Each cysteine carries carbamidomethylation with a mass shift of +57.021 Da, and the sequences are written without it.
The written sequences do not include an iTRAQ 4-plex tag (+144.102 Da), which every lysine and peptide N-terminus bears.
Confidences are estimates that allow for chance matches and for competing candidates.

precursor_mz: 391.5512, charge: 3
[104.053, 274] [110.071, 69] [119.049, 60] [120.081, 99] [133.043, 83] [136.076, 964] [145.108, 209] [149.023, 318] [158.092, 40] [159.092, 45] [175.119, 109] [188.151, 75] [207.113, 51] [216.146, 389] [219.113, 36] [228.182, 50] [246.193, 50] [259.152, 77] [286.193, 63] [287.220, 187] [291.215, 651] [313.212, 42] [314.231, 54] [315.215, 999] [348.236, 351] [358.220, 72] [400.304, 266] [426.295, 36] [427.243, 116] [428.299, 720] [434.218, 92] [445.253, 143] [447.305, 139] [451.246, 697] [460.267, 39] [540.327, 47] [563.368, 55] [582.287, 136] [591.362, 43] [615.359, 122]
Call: AVLYMCK [confident, 99%]
Monoisotopic mass: 1171.6337 Da
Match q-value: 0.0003
Protein match: Prostaglandin-H2 D-isomerase (Ptgds, O09114)
Protein positions: 60-66
Taxon: Mus musculus
Observed mass: 1171.632 Da
Order not fixed by the main ion series: none
Fragment annotation:
- Imm-M, 104.053
- Imm-C(cam), 133.043
- Imm-Y, 136.076
- whole tag, 145.108
- a1, 188.151
- b1, 216.146
- a2, 287.220
- y1, 291.215
- b2, 315.215
- a3, 400.304
- b3, 428.299
- y2-NH3, 434.218
- y2, 451.246
- a4, 563.368
- y3, 582.287
- b4, 591.362

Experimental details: Material from Mus musculus was analysed. The sample: material: sperm; itraq mix: Cmtm4 knockout and wild type. The proteins had been digested by trypsin. The mass spectrometer was Q Exactive.